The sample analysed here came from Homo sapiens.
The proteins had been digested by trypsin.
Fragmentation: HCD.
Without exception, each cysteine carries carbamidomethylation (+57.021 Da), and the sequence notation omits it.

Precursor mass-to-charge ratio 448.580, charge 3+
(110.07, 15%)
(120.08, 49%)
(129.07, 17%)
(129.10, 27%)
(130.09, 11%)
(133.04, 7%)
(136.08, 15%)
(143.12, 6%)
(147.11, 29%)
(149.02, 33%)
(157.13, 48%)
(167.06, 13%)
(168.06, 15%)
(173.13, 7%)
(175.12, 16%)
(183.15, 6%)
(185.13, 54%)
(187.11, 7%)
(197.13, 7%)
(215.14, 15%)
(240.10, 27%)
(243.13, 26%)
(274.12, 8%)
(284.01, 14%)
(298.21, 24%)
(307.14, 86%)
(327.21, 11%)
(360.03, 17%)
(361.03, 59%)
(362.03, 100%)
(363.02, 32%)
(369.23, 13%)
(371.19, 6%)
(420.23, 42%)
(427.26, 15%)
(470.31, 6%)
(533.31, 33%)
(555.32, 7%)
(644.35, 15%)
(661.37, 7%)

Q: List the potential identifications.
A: LALEQQQLICK
ID confidence: 0.90

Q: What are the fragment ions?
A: 147.11 is y1, 307.14 is y2, 420.23 is y3, 533.31 is y4, 661.37 is y5, 185.13 is b2, 298.21 is b3, 427.26 is b4, 555.32 is b5, 129.10 is y1-H2O, 130.09 is y1-NH3, 644.35 is y5-NH3, 157.13 is a2, 371.19 is internal LEQ, 133.04 is imm C(cam)

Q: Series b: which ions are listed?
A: b2, b3, b4 and b5.

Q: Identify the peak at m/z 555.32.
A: Ion b5 is the peak at m/z 555.32: the first 5 residues (LALEQ), charge 1+.

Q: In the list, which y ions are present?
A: y1, y2, y3, y4 and y5.